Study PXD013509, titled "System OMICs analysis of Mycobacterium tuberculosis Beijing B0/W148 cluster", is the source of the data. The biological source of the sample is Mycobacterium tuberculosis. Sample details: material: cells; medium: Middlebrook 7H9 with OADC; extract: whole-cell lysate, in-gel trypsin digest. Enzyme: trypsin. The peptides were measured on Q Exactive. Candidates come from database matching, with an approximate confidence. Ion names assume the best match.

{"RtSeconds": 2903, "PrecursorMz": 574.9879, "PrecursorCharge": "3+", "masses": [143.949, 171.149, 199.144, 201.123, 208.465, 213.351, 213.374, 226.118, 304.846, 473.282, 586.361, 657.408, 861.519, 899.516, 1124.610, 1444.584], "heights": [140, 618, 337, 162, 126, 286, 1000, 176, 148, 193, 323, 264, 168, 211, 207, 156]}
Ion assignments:
| m/z | ion |
|---|---|
| 171.149 | a2 |
| 199.144 | b2 |
| 586.361 | y5 |
| 657.408 | y6 |
| 899.516 | y8 |
| 1124.610 | y10 |
| 473.282 | y4 |
| 226.118 | int(PQ) |
Putative peptide: VVADLTPQNQALLNAR
Probability: 0.90
Next best: none
Modified residues: none
Molecular formula: C74H127N23O24
Theoretical neutral mass: 1721.9424 Da
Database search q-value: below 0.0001
Protein: Malate synthase G (glcB, P9WK17)
Position in protein: 42-57
Taxon: Mycobacterium tuberculosis
Residues whose order the peaks leave open: A3-T6, P7-Q8, N9-Q10, L13-R16